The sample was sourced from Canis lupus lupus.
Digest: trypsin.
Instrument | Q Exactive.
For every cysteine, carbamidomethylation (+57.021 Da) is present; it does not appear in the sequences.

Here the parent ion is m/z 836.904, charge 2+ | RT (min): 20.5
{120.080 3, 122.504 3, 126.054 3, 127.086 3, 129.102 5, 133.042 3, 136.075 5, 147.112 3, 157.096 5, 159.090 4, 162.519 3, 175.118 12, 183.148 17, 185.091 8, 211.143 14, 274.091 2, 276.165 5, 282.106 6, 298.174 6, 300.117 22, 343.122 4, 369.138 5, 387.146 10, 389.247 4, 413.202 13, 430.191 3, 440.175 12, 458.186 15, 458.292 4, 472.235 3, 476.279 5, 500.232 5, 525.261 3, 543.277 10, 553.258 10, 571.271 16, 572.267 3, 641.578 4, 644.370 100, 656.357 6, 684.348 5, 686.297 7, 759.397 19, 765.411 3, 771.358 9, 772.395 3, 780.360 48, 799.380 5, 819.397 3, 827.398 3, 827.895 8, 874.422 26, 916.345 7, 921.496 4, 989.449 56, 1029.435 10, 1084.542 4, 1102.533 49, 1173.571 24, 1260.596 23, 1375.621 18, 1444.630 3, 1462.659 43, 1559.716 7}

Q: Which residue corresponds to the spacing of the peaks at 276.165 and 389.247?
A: The gap equals 113.082 and corresponds to leucine or isoleucine (L/I), which has a residue mass of 113.084.

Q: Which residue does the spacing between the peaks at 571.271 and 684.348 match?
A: A residue mass of 113.084, that of leucine or isoleucine (L/I), matches the observed gap of 113.077.

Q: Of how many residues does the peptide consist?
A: It contains 16 residues.

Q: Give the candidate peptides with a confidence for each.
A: LPSDSALDDDPASLTR
Estimated probability: 0.99

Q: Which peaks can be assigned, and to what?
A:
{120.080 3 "none", 122.504 3 "none", 126.054 3 "none", 127.086 3 "none", 129.102 5 "none", 133.042 3 "none", 136.075 5 "none", 147.112 3 "none", 157.096 5 "internal PS-28", 159.090 4 "none", 162.519 3 "none", 175.118 12 "y1", 183.148 17 "a2", 185.091 8 "internal PS", 211.143 14 "b2", 274.091 2 "none", 276.165 5 "y2", 282.106 6 "internal PSD-18", 298.174 6 "b3", 300.117 22 "internal PSD", 343.122 4 "none", 369.138 5 "none", 387.146 10 "internal PSDS", 389.247 4 "y3", 413.202 13 "b4", 430.191 3 "none", 440.175 12 "none", 458.186 15 "internal PSDSA", 458.292 4 "none", 472.235 3 "a5", 476.279 5 "y4", 500.232 5 "b5", 525.261 3 "none", 543.277 10 "a6", 553.258 10 "b6-18", 571.271 16 "b6", 572.267 3 "none", 641.578 4 "none", 644.370 100 "y6", 656.357 6 "a7", 684.348 5 "b7", 686.297 7 "none", 759.397 19 "y7", 765.411 3 "none", 771.358 9 "y15-18^2", 772.395 3 "none", 780.360 48 "y15^2", 799.380 5 "b8", 819.397 3 "none", 827.398 3 "none", 827.895 8 "parent-18^2", 874.422 26 "y8", 916.345 7 "none", 921.496 4 "none", 989.449 56 "y9", 1029.435 10 "b10", 1084.542 4 "none", 1102.533 49 "y10", 1173.571 24 "y11", 1260.596 23 "y12", 1375.621 18 "y13", 1444.630 3 "none", 1462.659 43 "y14", 1559.716 7 "y15"}

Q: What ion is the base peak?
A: mz=644.370; ion=y6; description=the last 6 residues (PASLTR), charge 1+

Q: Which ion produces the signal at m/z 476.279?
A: The peak at m/z 476.279 is the ion y4, which here means the last 4 residues (SLTR), charge 1+.